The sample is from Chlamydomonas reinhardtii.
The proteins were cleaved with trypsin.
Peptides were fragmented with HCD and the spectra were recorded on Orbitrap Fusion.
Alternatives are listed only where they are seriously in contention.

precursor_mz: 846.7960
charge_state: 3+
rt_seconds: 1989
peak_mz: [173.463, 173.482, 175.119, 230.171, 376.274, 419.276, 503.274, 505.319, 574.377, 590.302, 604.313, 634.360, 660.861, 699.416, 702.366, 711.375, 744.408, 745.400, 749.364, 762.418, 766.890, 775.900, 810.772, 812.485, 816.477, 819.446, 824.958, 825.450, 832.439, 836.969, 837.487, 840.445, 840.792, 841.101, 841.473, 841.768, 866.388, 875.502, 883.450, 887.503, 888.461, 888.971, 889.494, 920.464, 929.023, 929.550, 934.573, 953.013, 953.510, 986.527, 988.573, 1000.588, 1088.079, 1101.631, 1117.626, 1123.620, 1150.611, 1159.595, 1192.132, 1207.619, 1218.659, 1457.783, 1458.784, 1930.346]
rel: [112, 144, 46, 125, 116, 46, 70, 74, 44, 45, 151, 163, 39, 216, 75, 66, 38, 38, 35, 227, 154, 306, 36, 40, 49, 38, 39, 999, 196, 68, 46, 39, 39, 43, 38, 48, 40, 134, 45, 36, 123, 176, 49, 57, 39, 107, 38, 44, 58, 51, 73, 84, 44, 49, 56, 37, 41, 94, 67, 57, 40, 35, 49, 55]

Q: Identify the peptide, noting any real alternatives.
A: [+229.1629]-RLSESEFELTELLQEEK[+229.1629] (confidence 0.99)

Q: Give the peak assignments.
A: b11^2+ = 775.90; y4 = 762.42; b12^2+ = 832.44; b13^2+ = 888.97; y3 = 634.36; b11-H2O^2+ = 766.89; b8^2+ = 604.31; y5 = 875.50; cleaved tag = 230.17; y1 = 376.27; b10-H2O^2+ = 702.37; y2 = 505.32; y6 = 988.57; b10^2+ = 711.38; b14^2+ isotope = 953.51; b8 = 1207.62; y7 = 1117.63; b14^2+ = 953.01; y8 = 1218.66; b9^2+ = 660.86; precursor-H2O^3+ = 840.79; y4-H2O = 744.41; y4-NH3 = 745.40

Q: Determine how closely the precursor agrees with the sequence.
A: The m/z should be 846.7950 in theory, so the error is +1.2 ppm.

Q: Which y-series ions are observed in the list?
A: y1, y2, y3, y4, y5, y6, y7 and y8.